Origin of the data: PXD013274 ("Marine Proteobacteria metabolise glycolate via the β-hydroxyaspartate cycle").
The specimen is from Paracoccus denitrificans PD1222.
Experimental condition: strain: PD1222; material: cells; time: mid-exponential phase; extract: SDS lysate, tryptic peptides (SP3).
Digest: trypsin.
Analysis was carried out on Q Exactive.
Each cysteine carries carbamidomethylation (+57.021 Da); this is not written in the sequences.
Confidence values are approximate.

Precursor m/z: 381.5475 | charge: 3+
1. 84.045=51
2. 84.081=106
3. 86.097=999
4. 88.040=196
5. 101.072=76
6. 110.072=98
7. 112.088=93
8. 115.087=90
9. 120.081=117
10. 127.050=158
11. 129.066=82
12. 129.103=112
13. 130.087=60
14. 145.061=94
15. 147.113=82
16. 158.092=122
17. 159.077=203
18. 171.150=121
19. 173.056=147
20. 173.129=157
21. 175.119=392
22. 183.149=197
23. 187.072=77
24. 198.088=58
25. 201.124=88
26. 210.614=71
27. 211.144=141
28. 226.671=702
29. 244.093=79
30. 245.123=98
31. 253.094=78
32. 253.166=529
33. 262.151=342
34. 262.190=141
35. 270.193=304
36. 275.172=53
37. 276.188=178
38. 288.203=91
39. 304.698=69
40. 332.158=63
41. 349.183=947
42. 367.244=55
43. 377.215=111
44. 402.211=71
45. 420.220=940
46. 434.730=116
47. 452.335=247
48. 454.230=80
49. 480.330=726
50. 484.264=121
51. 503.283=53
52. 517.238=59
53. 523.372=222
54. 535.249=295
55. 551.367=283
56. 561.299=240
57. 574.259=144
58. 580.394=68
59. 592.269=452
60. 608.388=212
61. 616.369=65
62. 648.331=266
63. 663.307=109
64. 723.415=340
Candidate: LRPLAGDASSR [very strong, 99%]
PTMs: none | Error: +0.3 ppm | Explained intensity: 75% | Protein match: tRNA threonylcarbamoyladenosine biosynthesis protein TsaE (Pden_2797, A1B5T7) | Position in protein: 171-181 | Taxon: Paracoccus denitrificans | Precursor neutral mass: 1141.621 Da
Peak annotations: 86.097 (immonium L/I); 349.183 (y3); 420.220 (y4); 480.330 (b4); 253.166 (b2-NH3); 592.269 (y6); 175.119 (y1); 262.151 (y2); 723.415 (b7); 270.193 (b2); 535.249 (y5); 551.367 (b5); 452.335 (a4); 523.372 (a5); 608.388 (b6); 159.077 (internal AS); 183.149 (internal PL-CO); 88.040 (immonium D); 276.188 (b5(2+)); 173.056 (internal GD); 574.259 (y6-H2O); 211.144 (internal PL); 158.092 (y1-NH3); 663.307 (y7); 245.123 (y2-NH3); 145.061 (internal GD-CO); 112.088 (immonium R-NH3); 129.066 (internal AG); 454.230 (internal PLAGD); 244.093 (internal AGD); 187.072 (internal DA); 101.072 (internal AG-CO); 402.211 (y4-H2O); 210.614 (y4(2+)); 304.698 (b6(2+)); 580.394 (a6); 332.158 (y7(2+)); 517.238 (y5-H2O); 367.244 (b3)